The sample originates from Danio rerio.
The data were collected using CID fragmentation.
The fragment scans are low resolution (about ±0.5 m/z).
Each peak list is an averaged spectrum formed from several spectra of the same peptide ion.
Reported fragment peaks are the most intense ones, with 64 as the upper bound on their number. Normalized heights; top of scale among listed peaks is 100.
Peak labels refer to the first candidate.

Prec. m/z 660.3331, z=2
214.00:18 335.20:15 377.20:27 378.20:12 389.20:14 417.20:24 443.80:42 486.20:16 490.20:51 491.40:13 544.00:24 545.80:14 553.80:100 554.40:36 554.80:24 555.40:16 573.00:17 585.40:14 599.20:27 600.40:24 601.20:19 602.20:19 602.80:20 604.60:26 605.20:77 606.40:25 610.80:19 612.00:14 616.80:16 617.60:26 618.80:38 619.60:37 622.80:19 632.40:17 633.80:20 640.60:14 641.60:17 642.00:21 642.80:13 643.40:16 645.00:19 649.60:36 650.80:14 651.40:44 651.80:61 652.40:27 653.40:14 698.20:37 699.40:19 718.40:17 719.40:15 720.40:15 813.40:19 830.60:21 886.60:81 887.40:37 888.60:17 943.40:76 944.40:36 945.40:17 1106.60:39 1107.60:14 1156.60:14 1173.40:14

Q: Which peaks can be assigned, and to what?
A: 490.20 y4, 605.20 y5, 718.40 y6, 886.60 y8, 443.80 y8++, 943.40 y9, 1106.60 y10, 553.80 y10++, 610.80 y11++, 214.00 b2, 377.20 b3, 602.20 b6, 1173.40 b11, 417.20 b4-NH3, 813.40 b8-NH3, 1156.60 b11-NH3, 651.80 prec-H2O++, 491.40 y4 13C, 887.40 y8 13C, 944.40 y9 13C, 1107.60 y10 13C

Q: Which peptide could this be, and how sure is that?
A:
1. VNYGPALDSQQK [0.99]

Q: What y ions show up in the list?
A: y4, y5, y6, y8, y9, y10 and y11.

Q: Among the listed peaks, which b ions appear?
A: b2, b3, b6 and b11.